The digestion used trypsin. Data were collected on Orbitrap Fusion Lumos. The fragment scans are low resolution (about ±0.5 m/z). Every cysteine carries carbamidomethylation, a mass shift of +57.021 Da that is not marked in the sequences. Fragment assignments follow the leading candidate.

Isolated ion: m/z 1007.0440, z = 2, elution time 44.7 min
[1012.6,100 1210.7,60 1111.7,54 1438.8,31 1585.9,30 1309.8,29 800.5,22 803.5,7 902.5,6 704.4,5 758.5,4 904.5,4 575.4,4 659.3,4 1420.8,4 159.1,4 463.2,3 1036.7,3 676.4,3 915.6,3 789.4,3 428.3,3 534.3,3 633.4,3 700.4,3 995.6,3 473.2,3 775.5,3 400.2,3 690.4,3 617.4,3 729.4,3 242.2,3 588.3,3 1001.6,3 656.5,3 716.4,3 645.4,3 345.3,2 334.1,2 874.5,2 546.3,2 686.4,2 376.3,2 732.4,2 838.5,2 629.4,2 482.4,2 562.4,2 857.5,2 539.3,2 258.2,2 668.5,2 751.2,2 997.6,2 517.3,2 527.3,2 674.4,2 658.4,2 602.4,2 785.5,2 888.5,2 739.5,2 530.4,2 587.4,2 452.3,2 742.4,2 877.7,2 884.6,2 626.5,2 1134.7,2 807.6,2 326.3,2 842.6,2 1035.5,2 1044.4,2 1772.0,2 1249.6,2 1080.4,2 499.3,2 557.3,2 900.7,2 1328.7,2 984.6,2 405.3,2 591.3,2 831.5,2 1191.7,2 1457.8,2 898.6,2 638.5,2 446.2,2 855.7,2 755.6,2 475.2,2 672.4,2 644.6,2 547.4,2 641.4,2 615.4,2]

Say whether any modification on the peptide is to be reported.
No modifications to list.

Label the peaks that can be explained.
Imm-W (159.1) | b3+ (242.2) | y3+ (345.3) | a4+ (400.2) | b4+ (428.3) | b5-H2O+ (557.3) | b5+ (575.4) | y5+ (587.4) | y6+ (658.4) | a6+ (676.4) | b6-H2O+ (686.4) | b6+ (704.4) | y7+ (729.4) | a7+ (775.5) | b7-H2O+ (785.5) | y8+ (800.5) | b7+ (803.5) | a8+ (874.5) | b8+ (902.5) | y9+ (915.6) | y10-NH3+ (995.6) | b9+ (1001.6) | y10+ (1012.6) | y11+ (1111.7) | y12+ (1210.7) | y13+ (1309.8) | y14-H2O+ (1420.8) | y14+ (1438.8) | y15+ (1585.9)

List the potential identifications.
* GLAWFEVVVPDAAALEAVR	0.99

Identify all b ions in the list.
b3, b4, b5, b6, b7, b8 and b9.

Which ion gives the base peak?
m/z 1012.6, ion y10+, the last 10 residues (PDAAALEAVR), charge 1+.

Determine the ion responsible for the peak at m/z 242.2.
m/z 242.2 is b3+: the first 3 residues (GLA), charge 1+.

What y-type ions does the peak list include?
y3, y5, y6, y7, y8, y9, y10, y11, y12, y13, y14 and y15.